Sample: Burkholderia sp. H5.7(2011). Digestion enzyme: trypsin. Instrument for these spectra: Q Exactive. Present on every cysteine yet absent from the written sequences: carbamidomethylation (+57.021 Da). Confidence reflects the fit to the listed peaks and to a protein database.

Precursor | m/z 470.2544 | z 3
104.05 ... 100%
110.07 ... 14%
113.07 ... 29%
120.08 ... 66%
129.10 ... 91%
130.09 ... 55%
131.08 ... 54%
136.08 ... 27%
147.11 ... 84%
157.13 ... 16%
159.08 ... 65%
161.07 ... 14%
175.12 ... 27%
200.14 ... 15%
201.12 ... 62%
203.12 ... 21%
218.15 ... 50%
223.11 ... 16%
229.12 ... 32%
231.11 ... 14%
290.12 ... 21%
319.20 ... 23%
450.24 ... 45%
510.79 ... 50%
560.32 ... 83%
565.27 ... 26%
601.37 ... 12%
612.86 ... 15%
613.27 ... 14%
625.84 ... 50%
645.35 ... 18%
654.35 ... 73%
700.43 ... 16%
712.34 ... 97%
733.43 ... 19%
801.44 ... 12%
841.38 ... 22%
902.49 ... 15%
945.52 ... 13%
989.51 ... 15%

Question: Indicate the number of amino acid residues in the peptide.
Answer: It has 13 residues.

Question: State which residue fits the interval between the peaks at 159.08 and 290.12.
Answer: Here the gap is 131.04, a match for methionine (M) with its residue mass of 131.04.

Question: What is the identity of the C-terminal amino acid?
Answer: That is lysine (K).

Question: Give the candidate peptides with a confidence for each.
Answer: {"TGMVMRPVFATAK": "secure, 99%"}

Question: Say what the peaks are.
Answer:
104.05: immonium M
120.08: immonium F
129.10: y1-H2O
130.09: y1-NH3
131.08: a2
147.11: y1
159.08: b2
200.14: y2-H2O
201.12: y2-NH3
203.12: internal MV-CO
218.15: y2
231.11: internal MV
290.12: b3
319.20: y3
510.79: y9²⁺
560.32: y10²⁺
625.84: y11²⁺
645.35: y12-H2O²⁺
654.35: y12²⁺
733.43: y7

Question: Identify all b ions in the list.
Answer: b2 and b3.

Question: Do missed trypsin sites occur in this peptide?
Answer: No missed cleavages.

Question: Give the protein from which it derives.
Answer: Malic enzyme (maeB_1, A0AAE8T5B2, Burkholderia cepacia), residues 426 to 438 (not unique: other genes encoding it, 15).